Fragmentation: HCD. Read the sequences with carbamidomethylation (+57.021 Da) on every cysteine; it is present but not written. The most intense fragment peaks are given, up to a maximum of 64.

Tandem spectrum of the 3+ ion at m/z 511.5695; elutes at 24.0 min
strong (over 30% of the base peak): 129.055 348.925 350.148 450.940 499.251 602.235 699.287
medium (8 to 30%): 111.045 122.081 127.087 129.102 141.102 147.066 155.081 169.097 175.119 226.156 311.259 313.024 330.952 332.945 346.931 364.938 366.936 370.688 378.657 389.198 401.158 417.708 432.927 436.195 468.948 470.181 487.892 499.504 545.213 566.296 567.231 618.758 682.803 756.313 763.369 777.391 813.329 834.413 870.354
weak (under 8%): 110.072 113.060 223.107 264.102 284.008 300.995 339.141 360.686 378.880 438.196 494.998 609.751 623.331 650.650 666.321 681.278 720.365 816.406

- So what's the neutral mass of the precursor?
  The value is 1531.687 Da, the product of (m/z − 1.00728) and 3.

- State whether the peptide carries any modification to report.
  Negative.

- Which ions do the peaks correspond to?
  - y3+, 264.102
- y4+, 401.158
- y6+, 545.213
- y7+, 602.235
- y8+, 699.287
- y8++, 350.148
- y9+, 756.313
- y9++, 378.657
- y10+, 813.329
- y11+, 870.354
- y15++, 618.758
- y16++, 682.803
- y17+++, 487.892
- b2+, 169.097
- b6+, 566.296
- b8+, 720.365
- b8++, 360.686
- b9+, 777.391
- b9++, 389.198
- b10+, 834.413
- b10++, 417.708
- y5-H2O+, 470.181
- y8-H2O+, 681.278
- y15-H2O++, 609.751
- b10-H2O+, 816.406
- a2+, 141.102
- int. GGSH, 339.141
- int. PGGSH, 436.195
- int. PGGSHM, 567.231
- H immonium, 110.072

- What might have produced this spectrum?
  APKPDGPGGGPGGSHMGG
Estimated confidence: very strong, 99%
Could also be: -